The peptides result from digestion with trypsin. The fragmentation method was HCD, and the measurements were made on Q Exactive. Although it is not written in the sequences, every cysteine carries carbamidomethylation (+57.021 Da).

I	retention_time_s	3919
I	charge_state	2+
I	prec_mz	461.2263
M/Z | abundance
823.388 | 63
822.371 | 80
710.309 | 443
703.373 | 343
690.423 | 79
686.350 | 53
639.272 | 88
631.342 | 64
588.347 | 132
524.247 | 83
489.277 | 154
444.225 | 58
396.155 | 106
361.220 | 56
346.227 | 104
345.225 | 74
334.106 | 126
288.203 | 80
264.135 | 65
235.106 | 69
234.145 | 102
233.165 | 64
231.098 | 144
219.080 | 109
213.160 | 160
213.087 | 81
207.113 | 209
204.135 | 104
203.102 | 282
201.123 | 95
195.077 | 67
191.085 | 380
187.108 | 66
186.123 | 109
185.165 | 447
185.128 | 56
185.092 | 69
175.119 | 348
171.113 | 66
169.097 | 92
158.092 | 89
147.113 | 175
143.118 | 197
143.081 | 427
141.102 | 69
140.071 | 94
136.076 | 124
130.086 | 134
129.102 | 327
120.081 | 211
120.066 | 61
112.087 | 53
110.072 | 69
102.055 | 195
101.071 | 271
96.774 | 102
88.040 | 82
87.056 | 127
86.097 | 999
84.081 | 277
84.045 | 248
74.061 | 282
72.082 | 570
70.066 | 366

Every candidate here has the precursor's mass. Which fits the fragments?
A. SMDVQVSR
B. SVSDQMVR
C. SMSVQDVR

Answer: A

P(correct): 0.99
Ions assigned: 72.082 immonium V | 84.045 immonium Q-NH3 | 88.040 immonium D | 101.071 immonium Q | 112.087 immonium R-NH3 | 158.092 y1-NH3 | 175.119 y1 | 191.085 a2 | 219.080 b2 | 334.106 b3 | 361.220 y3 | 489.277 y4 | 588.347 y5 | 686.350 y6-NH3 | 703.373 y6